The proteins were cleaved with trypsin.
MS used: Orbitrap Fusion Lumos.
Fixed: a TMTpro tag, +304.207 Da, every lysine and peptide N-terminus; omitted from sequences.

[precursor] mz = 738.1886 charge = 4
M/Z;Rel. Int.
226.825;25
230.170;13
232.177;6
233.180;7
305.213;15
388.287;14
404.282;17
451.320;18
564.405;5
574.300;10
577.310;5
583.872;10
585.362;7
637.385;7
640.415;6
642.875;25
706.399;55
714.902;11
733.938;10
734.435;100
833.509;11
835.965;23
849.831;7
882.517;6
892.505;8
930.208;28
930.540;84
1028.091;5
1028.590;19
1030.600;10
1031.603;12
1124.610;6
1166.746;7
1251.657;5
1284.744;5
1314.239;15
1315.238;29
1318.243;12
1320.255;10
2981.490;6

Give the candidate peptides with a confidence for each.
VGKFEN(deam)GSIEIKPGEK
Confidence: high

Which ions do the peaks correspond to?
734.44 y4+, 642.88 b6++, 835.97 b10++, 451.32 y1+, 404.28 b1+, 305.21 whole tag, 714.90 b8++, 833.51 y10++, 733.94 prec-NH3++++, 583.87 y5++, 892.51 b11++, 637.39 y3+, 585.36 b5++, 1166.75 y5+, 640.42 y6++, 1284.74 b6+

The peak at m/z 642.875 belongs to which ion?
Assignment for m/z 642.875: b6++, i.e. the first 6 residues (VGKFEN), charge 2+.

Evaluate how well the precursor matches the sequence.
We calculate m/z 738.1905, so the error is -2.6 ppm.